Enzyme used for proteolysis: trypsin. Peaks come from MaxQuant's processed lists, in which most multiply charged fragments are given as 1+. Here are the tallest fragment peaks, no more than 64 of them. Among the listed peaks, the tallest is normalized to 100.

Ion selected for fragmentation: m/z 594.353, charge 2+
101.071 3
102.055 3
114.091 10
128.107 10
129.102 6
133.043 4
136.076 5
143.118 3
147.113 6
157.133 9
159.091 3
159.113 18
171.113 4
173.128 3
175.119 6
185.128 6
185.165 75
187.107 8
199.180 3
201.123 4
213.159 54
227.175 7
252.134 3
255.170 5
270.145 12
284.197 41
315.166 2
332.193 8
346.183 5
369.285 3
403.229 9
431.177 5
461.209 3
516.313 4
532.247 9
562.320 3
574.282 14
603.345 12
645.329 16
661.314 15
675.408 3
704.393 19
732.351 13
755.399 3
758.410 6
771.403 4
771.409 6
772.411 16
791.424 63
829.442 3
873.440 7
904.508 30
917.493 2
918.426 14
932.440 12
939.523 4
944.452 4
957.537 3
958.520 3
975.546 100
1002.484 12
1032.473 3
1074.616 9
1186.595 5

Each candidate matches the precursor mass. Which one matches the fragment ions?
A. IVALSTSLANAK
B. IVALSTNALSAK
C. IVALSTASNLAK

A
Matching b and y ions: 12 for A, 9 for B and 9 for C.

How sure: 99%
Peaks accounted for: 147.11 is y1 +K, 332.19 is y3 +NA, 403.23 is y4 +A, 516.31 is y5 +L, 603.35 is y6 +S, 704.39 is y7 +T, 791.42 is y8 +S, 904.51 is y9 +L, 975.55 is y10 +A, 1074.62 is y11 +V, 213.16 is b2 +IV, 284.20 is b3 +A, 129.10 is y1-H2O, 201.12 is y2-NH3, 315.17 is y3-NH3, 957.54 is y10-H2O, 958.52 is y10-NH3, 185.17 is a2, 143.12 is int. VA-CO, 157.13 is int. AL-CO, 171.11 is int. VA, 185.13 is int. AL